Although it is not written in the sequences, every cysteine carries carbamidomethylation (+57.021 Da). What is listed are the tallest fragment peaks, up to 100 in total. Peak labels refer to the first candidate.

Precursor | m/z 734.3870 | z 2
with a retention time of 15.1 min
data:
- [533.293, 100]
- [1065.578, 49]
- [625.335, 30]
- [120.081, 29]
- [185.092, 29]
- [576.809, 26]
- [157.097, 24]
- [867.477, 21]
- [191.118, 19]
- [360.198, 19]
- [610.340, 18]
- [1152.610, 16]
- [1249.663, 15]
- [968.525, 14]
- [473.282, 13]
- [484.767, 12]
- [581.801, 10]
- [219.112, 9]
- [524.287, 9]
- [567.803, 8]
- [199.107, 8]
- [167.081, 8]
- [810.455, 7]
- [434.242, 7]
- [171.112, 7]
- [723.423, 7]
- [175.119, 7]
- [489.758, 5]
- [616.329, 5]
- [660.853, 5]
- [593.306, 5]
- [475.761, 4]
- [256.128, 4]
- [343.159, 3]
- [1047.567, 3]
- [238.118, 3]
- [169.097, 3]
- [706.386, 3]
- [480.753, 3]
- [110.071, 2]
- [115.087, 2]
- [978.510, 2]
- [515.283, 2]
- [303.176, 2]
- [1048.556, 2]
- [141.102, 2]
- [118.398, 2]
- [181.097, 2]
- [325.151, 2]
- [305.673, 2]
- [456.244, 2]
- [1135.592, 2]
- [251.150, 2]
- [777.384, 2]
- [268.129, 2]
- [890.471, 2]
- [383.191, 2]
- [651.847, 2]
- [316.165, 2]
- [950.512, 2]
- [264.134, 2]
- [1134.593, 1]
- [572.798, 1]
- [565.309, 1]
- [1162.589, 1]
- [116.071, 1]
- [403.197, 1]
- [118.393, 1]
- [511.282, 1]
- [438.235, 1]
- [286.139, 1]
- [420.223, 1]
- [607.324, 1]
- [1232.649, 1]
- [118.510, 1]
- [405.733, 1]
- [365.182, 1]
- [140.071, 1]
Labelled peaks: y1 = 175.119 | y3 = 303.176 | y4 = 360.198 | y5 = 473.282 | y6 = 610.340 | y7 = 723.423 | y8 = 810.455 | y8++ = 405.733 | y9 = 867.477 | y9++ = 434.242 | y10 = 968.525 | y10++ = 484.767 | y11 = 1065.578 | y11++ = 533.293 | y12 = 1152.610 | y12++ = 576.809 | y13 = 1249.663 | y13++ = 625.335 | y14++ = 660.853 | b2 = 219.112 | b3 = 316.165 | b4 = 403.197 | y10-H2O = 950.512 | y10-H2O++ = 475.761 | y11-H2O = 1047.567 | y11-NH3 = 1048.556 | y11-H2O++ = 524.287 | y12-H2O = 1134.593 | y12-NH3 = 1135.592 | y12-H2O++ = 567.803 | y13-H2O++ = 616.329 | y14-H2O++ = 651.847 | a2 = 191.118 | internal AP-CO = 141.102 | internal PS-CO = 157.097 | internal PS-H2O = 167.081 | internal AP = 169.097 | internal IG = 171.112 | internal PT-H2O = 181.097 | internal PS = 185.092 | internal PT = 199.107 | internal APS-H2O = 238.118 | internal LH = 251.150 | internal APS = 256.128 | internal SPT-H2O = 268.129 | internal SPT = 286.139 | internal SPTG = 343.159 | internal PSPT = 383.191 | internal PTGSL = 456.244 | internal PTGSLH = 593.306 | immonium H = 110.071 | immonium F = 120.081
Shortlist:
1. FAPSPTGSLHIGGAR, secure
Mods: none
Calculated monoisotopic mass: 1466.7630 Da
Matched intensity: 91%
Measured neutral mass: 1466.759 Da

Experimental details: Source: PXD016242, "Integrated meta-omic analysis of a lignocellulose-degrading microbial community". Sample details: organism: SEM1b microbial consortium (Ruminiclostridium thermocellum, Coprothermobacter proteolyticus, Methanothermobacter thermautotrophicus and others); material: cells from culture; medium: spruce cellulose medium; time: 18 h. Proteins were digested with trypsin. Which instrument and fragmentation? Q Exactive and HCD.